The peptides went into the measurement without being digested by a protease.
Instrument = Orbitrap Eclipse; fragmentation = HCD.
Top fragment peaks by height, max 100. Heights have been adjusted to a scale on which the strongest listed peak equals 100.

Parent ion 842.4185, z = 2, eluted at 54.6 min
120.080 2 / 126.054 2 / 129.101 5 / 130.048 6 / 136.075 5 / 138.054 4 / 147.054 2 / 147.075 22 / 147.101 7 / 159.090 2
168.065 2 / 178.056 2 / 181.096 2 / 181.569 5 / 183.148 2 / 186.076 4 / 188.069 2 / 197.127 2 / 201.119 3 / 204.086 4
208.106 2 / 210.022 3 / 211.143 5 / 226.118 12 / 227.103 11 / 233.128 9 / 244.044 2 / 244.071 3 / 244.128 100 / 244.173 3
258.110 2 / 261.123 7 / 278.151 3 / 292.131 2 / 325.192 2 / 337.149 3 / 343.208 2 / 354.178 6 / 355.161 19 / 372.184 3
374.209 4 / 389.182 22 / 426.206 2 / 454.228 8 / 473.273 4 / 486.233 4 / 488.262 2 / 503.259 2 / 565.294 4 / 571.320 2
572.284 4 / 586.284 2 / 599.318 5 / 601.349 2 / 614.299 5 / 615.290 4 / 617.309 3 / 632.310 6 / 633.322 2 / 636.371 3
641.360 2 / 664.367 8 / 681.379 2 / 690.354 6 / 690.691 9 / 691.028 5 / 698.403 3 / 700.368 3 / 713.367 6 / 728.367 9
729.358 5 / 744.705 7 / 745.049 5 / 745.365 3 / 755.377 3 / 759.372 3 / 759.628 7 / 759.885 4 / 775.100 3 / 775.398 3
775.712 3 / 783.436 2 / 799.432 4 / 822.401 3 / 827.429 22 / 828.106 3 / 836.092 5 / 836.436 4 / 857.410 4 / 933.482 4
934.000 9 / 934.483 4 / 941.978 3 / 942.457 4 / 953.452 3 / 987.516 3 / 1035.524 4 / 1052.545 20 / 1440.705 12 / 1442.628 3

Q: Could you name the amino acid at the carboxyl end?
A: Q, glutamine.

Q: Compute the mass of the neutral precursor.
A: It is 1682.822 Da, since (m/z − 1.00728) × 2 gives that value.

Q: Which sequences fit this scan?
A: VPEQPLYPQPYQPQ
Certainty: 0.99

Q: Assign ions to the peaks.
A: y1 147.075, y2 244.128, y3 372.184, y5 632.310, y7 857.410, b2 197.127, b4 454.228, b6 664.367, b7 827.429, b9 1052.545, b12 1440.705, y1-NH3 130.048, y2-H2O 226.118, y2-NH3 227.103, y3-H2O 354.178, y3-NH3 355.161, b9-NH3 1035.524, a6 636.371, a7 799.432, int. PL-CO 183.148, int. PL 211.143, int. YP-CO 233.128, int. EQ 258.110, int. YP 261.123, int. PLY 374.209, int. YPQ 389.182, int. YPQP 486.233, int. PEQPL 565.294, int. PLYPQ 599.318, imm(Y) 136.075

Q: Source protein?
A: Statherin (STATH, P02808), residues 43 to 56.